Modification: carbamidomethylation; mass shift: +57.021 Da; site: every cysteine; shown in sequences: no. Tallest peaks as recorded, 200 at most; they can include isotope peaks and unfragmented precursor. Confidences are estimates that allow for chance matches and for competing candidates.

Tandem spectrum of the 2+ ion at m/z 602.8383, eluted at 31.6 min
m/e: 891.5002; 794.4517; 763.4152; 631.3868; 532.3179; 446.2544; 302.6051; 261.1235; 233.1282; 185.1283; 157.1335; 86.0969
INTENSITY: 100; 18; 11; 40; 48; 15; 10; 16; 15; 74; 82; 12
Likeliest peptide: ALEPYVTAGRK (prob. 99%)
Modified residues: none
Formula: C54H89N15O16
Calculated monoisotopic mass: 1203.6612 Da
Precursor neutral mass: 1203.662 Da
Order taken from the database: A1-L2, T7-K11
Peaks accounted for:
ion	m/z
y5	532.3179
y6	631.3868
y7	794.4517
y8	891.5002
y8²⁺	446.2544
b2	185.1283
a2	157.1335
internal PY-CO	233.1282
internal PY	261.1235
imm(L/I)	86.0969

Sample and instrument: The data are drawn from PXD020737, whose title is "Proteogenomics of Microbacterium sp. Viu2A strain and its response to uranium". Sample source (organism): Microbacterium sp. Recorded for this sample: strain: Viu2A. The peptides come from proteins digested with trypsin. The spectra were recorded on Q Exactive HF.